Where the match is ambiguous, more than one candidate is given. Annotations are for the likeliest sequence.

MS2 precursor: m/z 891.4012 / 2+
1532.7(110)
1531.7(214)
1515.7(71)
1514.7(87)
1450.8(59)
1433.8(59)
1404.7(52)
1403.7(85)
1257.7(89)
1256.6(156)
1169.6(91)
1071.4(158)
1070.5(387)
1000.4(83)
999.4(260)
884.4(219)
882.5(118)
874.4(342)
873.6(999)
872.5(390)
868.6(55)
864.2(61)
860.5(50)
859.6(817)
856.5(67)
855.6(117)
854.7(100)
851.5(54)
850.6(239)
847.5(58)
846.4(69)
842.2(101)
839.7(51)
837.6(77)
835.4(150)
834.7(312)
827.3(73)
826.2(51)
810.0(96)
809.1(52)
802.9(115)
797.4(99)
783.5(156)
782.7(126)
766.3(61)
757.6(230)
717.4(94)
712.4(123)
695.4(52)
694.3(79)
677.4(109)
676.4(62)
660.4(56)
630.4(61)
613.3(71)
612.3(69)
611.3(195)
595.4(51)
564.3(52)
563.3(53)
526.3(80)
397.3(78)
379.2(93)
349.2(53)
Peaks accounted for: 349.2: y2 | 379.2: b3 | 526.3: b4 | 595.4: b5-H2O | 611.3: y4 | 612.3: y4 13C | 613.3: b5 | 694.3: b6-H2O | 712.4: b6 | 717.4: b13²⁺ | 757.6: y13-H2O²⁺ | 783.5: b7 | 797.4: y6 | 834.7: y14²⁺ | 882.5: precursor-H2O²⁺ | 884.4: y7 | 999.4: y8 | 1000.4: y8 13C | 1070.5: y9 | 1071.4: y9 13C | 1169.6: y10 | 1256.6: y11 | 1257.7: y11 13C | 1403.7: y12 | 1404.7: y12 13C | 1433.8: b13 | 1514.7: y13-NH3 | 1515.7: y13-NH3 13C | 1531.7: y13 | 1532.7: y13 13C
Interpretation: LHQM(ox)SVADSGEYVC(pam)R
Probability correct: 0.75
Also possible: other [0.25]
Neutral mass: 1780.788 Da

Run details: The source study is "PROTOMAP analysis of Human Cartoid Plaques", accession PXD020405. The specimen is from Homo sapiens. Experimental condition: material: carotid atherosclerotic plaque tissue; clinical group: carotid atherosclerosis; method: SDS-PAGE in-gel tryptic digest, label-free LC-MS/MS; fraction: gel band 3. The sample was digested using trypsin. The peptide ions were fragmented by CID. Low-resolution MS/MS; allow 0.5 m/z on fragment masses.